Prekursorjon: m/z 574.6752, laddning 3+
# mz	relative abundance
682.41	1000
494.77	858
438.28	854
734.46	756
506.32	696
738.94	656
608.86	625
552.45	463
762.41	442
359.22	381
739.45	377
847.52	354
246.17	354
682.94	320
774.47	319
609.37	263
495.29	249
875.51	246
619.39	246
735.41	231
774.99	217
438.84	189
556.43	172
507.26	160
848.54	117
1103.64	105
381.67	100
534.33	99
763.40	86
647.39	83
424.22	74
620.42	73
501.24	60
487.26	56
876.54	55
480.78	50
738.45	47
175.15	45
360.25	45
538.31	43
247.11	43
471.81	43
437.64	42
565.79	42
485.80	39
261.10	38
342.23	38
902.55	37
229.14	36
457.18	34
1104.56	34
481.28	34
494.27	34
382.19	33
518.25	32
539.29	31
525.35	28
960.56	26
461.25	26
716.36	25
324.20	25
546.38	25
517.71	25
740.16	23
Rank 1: (tmtpro)-TGALDLLDLFLAR
P(correct): 99%
Calculated mass: 1721.0048 Da | Error: -0.6 ppm | Share of listed intensity explained: 80% | Bond coverage: 10 of 12 | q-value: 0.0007 | Source protein: TPR repeat (KY5_3498c, A0A291QAG2) | Organism: Streptomyces formicae | Order taken from the database: T1-A3
What each peak is: b_10^2 = 682.41, b_7^2 = 494.77, b_6^2 = 438.28, y_6 = 734.46, y_4 = 506.32, b_11^2 = 738.94, b_9^2 = 608.86, b_8^2 = 552.45, b_5 = 762.41, y_3 = 359.22, y_7 = 847.52, y_2 = 246.17, b_12^2 = 774.47, b_6 = 875.51, y_5 = 619.39, y_6 13C = 735.41, y_4 13C = 507.26, y_7 13C = 848.54, b_8 = 1103.64, b_5^2 = 381.67, b_3 = 534.33, b_5 13C = 763.40, b_4 = 647.39, y_7^2 = 424.22, y_5 13C = 620.42, b_6 13C = 876.54, y_8^2 = 480.78, y_1 = 175.15, y_3 13C = 360.25, y_9^2 = 538.31, y_8-H2O^2 = 471.81, b_7-H2O^2 = 485.80, y_3-NH3 = 342.23, y_2-NH3 = 229.14, b_8 13C = 1104.56, y_8 = 960.56

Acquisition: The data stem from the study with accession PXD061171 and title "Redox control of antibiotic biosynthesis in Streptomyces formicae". The sample derives from Streptomyces formicae. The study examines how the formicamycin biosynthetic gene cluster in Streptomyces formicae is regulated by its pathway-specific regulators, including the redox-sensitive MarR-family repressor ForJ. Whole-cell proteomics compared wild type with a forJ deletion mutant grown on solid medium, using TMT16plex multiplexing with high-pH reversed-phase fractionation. Conditions of this sample: material: whole-cell biomass; medium: SFM agar; time: 5 days growth. The digest was prepared with trypsin. The mass spectrometer used was Orbitrap Eclipse, with CID as the fragmentation method. Expect fragment mass errors of up to 0.5 m/z.